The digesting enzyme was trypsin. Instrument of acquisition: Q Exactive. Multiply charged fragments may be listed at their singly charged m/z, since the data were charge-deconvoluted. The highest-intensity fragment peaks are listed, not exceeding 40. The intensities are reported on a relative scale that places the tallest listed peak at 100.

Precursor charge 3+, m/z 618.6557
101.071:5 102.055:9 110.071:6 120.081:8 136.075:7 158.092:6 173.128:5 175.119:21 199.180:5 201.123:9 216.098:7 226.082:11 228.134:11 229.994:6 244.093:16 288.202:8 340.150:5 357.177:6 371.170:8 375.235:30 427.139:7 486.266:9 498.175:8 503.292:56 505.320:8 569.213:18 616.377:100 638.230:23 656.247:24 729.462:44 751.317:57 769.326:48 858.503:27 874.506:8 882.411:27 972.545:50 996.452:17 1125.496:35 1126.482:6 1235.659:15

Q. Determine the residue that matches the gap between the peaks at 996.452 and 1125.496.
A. Delta = 129.044; match: glutamate (E) (residue mass 129.043).

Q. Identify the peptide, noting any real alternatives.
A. C(+57.02)EHAASIINELLQSIR
Assignment confidence: 99%

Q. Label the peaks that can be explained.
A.
101.071: immonium Q
102.055: immonium E
110.071: immonium H
158.092: y1-NH3
173.128: SI-CO internal
175.119: y1
201.123: SI internal
216.098: QS internal
226.082: NE-H2O internal
228.134: IN internal
244.093: NE internal
288.202: y2
357.177: INE internal
375.235: y3
427.139: b3
486.266: y4-NH3
498.175: b4
503.292: y4
569.213: b5
616.377: y5
638.230: b6-H2O
656.247: b6
729.462: y6
751.317: b7-H2O
769.326: b7
858.503: y7
882.411: b8
972.545: y8
996.452: b9
1125.496: b10

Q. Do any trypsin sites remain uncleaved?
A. No missed sites.

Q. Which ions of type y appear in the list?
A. y1, y2, y3, y4, y5, y6, y7 and y8.

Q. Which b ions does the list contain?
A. b3, b4, b5, b6, b7, b8, b9 and b10.